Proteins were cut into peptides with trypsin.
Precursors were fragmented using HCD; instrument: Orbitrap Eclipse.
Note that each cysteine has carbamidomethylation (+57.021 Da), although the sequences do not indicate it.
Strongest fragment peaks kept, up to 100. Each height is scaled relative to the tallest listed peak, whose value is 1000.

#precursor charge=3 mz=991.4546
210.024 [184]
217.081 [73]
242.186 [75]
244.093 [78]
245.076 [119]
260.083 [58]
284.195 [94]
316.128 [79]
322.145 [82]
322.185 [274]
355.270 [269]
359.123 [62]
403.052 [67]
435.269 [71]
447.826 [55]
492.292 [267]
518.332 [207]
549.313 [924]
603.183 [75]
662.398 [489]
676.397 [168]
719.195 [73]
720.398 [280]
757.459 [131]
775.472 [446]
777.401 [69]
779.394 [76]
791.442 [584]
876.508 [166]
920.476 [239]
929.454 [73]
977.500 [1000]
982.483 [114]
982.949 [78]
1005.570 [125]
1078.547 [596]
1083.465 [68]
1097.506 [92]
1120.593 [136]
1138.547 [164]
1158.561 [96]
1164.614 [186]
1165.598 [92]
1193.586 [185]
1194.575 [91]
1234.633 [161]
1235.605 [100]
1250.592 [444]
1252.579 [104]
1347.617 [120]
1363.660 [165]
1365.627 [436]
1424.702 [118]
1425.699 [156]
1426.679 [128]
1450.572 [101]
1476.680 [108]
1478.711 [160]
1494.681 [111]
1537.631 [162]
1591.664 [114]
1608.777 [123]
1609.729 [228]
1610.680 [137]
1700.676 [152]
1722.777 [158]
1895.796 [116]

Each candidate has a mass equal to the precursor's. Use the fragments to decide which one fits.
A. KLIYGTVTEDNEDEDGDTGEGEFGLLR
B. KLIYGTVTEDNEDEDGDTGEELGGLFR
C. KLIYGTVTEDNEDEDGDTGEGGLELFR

B

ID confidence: very strong
Interpreted peaks: internal DT = 217.081 | b2 = 242.186 | internal NE = 244.093 | internal ED = 245.076 | y2 = 322.185 | b3 = 355.270 | y3 = 435.269 | y4 = 492.292 | b4 = 518.332 | y5 = 549.313 | y6 = 662.398 | b6 = 676.397 | b7-H2O = 757.459 | b7 = 775.472 | y7 = 791.442 | b8 = 876.508 | y8 = 920.476 | y9 = 977.500 | b9 = 1005.570 | y10 = 1078.547 | b10 = 1120.593 | y11 = 1193.586 | b11 = 1234.633 | y12 = 1250.592 | y13-H2O = 1347.617 | b12 = 1363.660 | y13 = 1365.627 | y14-H2O = 1476.680 | b13 = 1478.711 | y14 = 1494.681 | y15-H2O = 1591.664 | y15 = 1609.729 | b15 = 1722.777